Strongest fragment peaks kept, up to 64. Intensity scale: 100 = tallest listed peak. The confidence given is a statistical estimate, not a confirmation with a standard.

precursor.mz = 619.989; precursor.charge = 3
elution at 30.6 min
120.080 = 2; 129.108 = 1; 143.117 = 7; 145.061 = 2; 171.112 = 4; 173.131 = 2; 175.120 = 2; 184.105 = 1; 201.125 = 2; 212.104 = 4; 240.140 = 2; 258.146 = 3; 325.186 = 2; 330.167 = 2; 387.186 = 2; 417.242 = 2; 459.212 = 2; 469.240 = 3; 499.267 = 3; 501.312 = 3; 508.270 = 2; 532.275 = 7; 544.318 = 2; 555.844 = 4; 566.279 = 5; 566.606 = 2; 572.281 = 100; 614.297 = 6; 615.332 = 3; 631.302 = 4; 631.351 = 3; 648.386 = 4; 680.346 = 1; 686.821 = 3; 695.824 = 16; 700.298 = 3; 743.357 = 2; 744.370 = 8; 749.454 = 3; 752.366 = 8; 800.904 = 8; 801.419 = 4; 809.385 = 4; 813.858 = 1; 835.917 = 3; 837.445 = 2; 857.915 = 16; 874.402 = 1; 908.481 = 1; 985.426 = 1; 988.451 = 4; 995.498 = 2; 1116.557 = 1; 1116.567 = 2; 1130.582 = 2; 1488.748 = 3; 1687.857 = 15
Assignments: {"y1": 175.12, "y3": 417.24, "y4": 532.28, "y5": 631.35, "y8": 988.45, "y9": 1116.57, "y10²⁺": 615.33, "y12²⁺": 744.37, "y13²⁺": 800.90, "y14": 1687.86, "b2": 171.11, "b3": 258.15, "y14-NH3²⁺": 835.92, "a2": 143.12, "SLE internal": 330.17, "SLEE internal": 459.21}
Possible peptides:
1. GLSLEEIKNENVDLER: 0.99
Calculated monoisotopic mass: 1856.9480 Da; Explained intensity: 23%; Bonds covered: 10 of 15; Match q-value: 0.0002; Protein match: Plasma membrane ATPase (CEY00_Acc22147, A0A2R6PSM6); Residues: 5-20; Measured neutral mass: 1856.945 Da

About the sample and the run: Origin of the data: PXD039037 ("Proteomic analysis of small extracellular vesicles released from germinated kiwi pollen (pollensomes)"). The biological material was derived from Actinidia chinensis. EVs pelleted by ultracentrifugation (100000 g) from germination medium, lysed in RIPA, S-trap trypsin digestion, RP-HPLC (C18 microflow) on TripleTOF 6600+, data-dependent acquisition (Top 30). Recorded for this sample: material: extracellular vesicles from pollen; treatment: germinated pollen; medium: germination medium (10% sucrose, boric acid, calcium nitrate). The proteins had been digested by trypsin. Spectra were acquired on TripleTOF 6600.